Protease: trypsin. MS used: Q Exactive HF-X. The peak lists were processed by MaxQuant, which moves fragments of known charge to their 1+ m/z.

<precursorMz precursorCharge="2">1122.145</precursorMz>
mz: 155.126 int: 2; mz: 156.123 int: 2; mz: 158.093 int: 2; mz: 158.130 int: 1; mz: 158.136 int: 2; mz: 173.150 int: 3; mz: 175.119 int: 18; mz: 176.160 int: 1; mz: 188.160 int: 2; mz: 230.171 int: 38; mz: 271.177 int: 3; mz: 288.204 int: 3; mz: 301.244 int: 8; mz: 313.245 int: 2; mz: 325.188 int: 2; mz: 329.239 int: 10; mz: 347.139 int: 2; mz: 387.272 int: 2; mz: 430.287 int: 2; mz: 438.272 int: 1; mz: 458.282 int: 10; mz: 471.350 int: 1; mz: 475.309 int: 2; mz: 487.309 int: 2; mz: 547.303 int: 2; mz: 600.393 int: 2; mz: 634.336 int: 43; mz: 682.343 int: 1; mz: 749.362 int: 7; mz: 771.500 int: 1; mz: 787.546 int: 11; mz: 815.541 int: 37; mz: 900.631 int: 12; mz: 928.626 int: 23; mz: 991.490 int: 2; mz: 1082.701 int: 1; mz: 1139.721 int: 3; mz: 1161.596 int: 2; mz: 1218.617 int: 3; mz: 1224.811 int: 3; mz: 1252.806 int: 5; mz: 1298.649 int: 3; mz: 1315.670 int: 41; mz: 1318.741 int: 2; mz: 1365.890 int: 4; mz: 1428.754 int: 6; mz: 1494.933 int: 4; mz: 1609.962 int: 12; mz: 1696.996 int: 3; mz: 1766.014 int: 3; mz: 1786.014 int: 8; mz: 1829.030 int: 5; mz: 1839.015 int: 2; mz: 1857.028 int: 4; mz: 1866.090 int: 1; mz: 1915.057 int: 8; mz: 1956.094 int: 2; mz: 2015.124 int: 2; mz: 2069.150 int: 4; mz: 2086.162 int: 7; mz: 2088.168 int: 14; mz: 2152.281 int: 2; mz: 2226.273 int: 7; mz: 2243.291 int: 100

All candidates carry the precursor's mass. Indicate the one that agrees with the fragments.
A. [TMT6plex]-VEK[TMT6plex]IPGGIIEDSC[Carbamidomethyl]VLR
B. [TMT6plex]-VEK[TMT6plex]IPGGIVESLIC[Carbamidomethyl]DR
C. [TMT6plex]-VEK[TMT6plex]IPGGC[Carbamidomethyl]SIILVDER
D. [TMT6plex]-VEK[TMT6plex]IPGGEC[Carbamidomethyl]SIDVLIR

The peptide is [TMT6plex]-VEK[TMT6plex]IPGGIIEDSC[Carbamidomethyl]VLR (A). The b and y ion matches total 26 for A, 16 for B, 14 for C and 16 for D.

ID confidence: 0.99
Assignments: 158.093 -> y_1-17; 175.119 -> y_1; 230.171 -> intact tag; 271.177 -> y_2-17; 288.204 -> y_2; 301.244 -> a_1; 325.188 -> internal IPGG; 329.239 -> b_1; 347.139 -> internal SC[Carbamidomethyl]V; 387.272 -> y_3; 430.287 -> a_2; 438.272 -> internal PGGII; 458.282 -> b_2; 471.350 -> internal K[TMT6plex]I; 487.309 -> internal EK[TMT6plex]; 547.303 -> y_4; 600.393 -> internal EK[TMT6plex]I; 634.336 -> y_5; 749.362 -> y_6; 787.546 -> a_3; 815.541 -> b_3; 900.631 -> a_4; 928.626 -> b_4; 991.490 -> y_8; 1082.701 -> b_6; 1139.721 -> b_7; 1161.596 -> y_10; 1218.617 -> y_11; 1224.811 -> a_8; 1252.806 -> b_8; 1298.649 -> y_12-17; 1315.670 -> y_12; 1365.890 -> b_9; 1428.754 -> y_13; 1494.933 -> b_10; 1609.962 -> b_11; 1696.996 -> b_12; 1786.014 -> y_14; 1829.030 -> a_13; 1839.015 -> b_13-18; 1857.028 -> b_13; 1915.057 -> y_15; 1956.094 -> b_14; 2243.291 -> precursor